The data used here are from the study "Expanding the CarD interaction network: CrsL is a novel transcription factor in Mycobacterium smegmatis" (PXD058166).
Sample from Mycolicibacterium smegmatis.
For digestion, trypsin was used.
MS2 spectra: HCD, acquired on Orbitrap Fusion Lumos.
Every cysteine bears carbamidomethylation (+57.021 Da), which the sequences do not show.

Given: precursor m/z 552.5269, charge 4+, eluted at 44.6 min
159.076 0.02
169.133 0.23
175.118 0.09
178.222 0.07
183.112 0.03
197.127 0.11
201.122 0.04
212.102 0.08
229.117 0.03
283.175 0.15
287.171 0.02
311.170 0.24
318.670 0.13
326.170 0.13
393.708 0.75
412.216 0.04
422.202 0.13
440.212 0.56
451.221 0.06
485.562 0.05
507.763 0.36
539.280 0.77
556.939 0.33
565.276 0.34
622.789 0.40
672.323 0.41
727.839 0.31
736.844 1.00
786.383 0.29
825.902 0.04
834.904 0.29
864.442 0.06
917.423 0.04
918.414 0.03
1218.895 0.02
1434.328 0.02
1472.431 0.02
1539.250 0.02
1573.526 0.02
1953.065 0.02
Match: PGGVEVPVEVDDIDHFGNRR - 0.99
Mods: none | Theoretical neutral mass: 2206.0767 Da | Share of listed intensity explained: 94% | Cleavages seen: 13 of 19 | Species: Mycolicibacterium smegmatis | Cleavage: one end was not made by the enzyme
Matched peaks:
* 736.844 = y12++
* 539.280 = b6
* 393.708 = y6++
* 440.212 = b5
* 672.323 = y11++
* 622.789 = y10++
* 507.763 = y8++
* 565.276 = y9++
* 556.939 = y14+++
* 727.839 = y12-H2O++
* 786.383 = y13++
* 834.904 = y14++
* 311.170 = b4
* 169.133 = int. VP-CO
* 283.175 = a4
* 326.170 = int. EVP
* 422.202 = b5-H2O
* 197.127 = int. VP
* 175.118 = y1
* 212.102 = b3
* 451.221 = y7++
* 864.442 = b9
* 825.902 = y14-H2O++
* 412.216 = a5
* 201.122 = int. VE-CO
* 229.117 = int. VE